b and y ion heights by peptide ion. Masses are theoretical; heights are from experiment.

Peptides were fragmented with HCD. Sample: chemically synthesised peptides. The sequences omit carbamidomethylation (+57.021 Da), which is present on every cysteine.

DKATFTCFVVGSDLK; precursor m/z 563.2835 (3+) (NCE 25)
147.113 21 y1
244.129 3 b2
260.197 12 y2
309.676 9 y6 2+
359.211 7 y7 2+
412.684 4 b7 2+
416.214 4 b4
462.256 6 y4
486.218 11 b8 2+
519.277 63 y5
535.752 12 b9 2+
618.346 100 y6
664.330 12 b6
717.414 30 y7
824.361 21 b7
864.483 18 y8
971.429 26 b8
1070.498 14 b9

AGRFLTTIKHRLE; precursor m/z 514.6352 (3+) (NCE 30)
129.066 3 b2
148.060 28 y1
277.656 32 y4 2+
341.703 25 y5 2+
398.245 12 y6 2+
417.246 11 y3
448.769 6 y7 2+
494.801 3 b9 2+
499.293 4 y8 2+
545.319 8 b5
554.305 100 y4
629.369 7 y10 2+
641.381 5 b11 2+
646.367 10 b6
682.399 58 y5
747.415 38 b7
795.484 11 y6
860.499 26 b8
988.594 8 b9

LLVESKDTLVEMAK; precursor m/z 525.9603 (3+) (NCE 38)
147.113 71 y1
218.150 67 y2
227.175 100 b2
326.244 4 b3
349.190 66 y3
478.233 63 y4
517.781 20 y9 2+
561.297 31 y10 2+
577.301 60 y5
625.818 16 y11 2+
675.353 32 y12 2+
690.385 26 y6
731.895 8 y13 2+
791.433 31 y7
886.488 7 b8
906.460 75 y8
1034.555 14 y9
1121.587 34 y10
1250.630 10 y11

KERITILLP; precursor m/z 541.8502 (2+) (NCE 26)
116.071 38 y1
229.155 12 y2
342.239 1 y3
371.235 2 b6 2+
427.777 26 b7 2+
484.319 100 b8 2+
527.330 1 b4
628.378 1 b5
741.462 4 b6
825.556 1 y7
854.546 23 b7
954.598 1 y8
967.630 37 b8

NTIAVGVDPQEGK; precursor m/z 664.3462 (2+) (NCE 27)
147.113 20 y1
216.098 35 b2
329.182 39 b3
400.219 37 b4
556.801 25 y11 2+
558.288 45 y5
829.405 100 y8
928.473 63 y9
999.511 61 y10
1112.595 29 y11

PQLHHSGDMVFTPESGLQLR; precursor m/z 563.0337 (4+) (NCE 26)
175.119 5 y1
226.119 5 b2
234.122 1 b6 3+
265.176 3 y4 2+
288.203 5 y2
307.164 1 b5 2+
337.203 6 y6 2+
339.203 1 b3
350.680 1 b6 2+
416.262 12 y3
436.704 14 b8 2+
450.251 100 y8 2+
450.880 10 b12 3+
476.262 3 b4
500.775 7 y9 2+
502.224 47 b9 2+
529.346 8 y4
551.759 89 b10 2+
586.367 25 y5
613.320 3 b5
625.293 58 b11 2+
673.399 61 y6
675.817 40 b12 2+
788.864 4 b14 2+
802.442 20 y7
818.904 9 y15 2+
860.891 2 b16 2+
872.401 3 b8
899.495 53 y8
1000.542 3 y9
1003.441 7 b9
1102.510 10 b10
1249.578 1 b11

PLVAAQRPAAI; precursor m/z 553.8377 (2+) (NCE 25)
132.102 2 y1
203.139 2 y2
211.144 100 b2
274.176 1 y3
310.213 50 b3
363.716 1 y7 2+
368.727 2 b7 2+
371.229 11 y4
381.250 23 b4
399.235 1 y8 2+
417.253 1 b8 2+
448.769 8 y9 2+
452.287 11 b5
452.772 9 b9 2+
488.290 29 b10 2+
505.311 3 y10 2+
527.330 13 y5
580.345 5 b6
655.389 23 y6
726.426 42 y7
736.446 11 b7
797.463 82 y8
896.531 89 y9
904.536 2 b9
975.573 2 b10
1009.615 13 y10

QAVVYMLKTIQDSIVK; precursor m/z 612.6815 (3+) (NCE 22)
147.113 2 y1
200.103 8 b2
299.171 10 b3
446.297 3 y4
516.308 4 y9 2+
572.850 13 y10 2+
638.360 39 b11 2+
638.371 39 y11 2+
689.383 12 y6
719.902 100 y12 2+
769.437 43 y13 2+
818.971 32 y14 2+
854.489 3 y15 2+
903.515 2 y8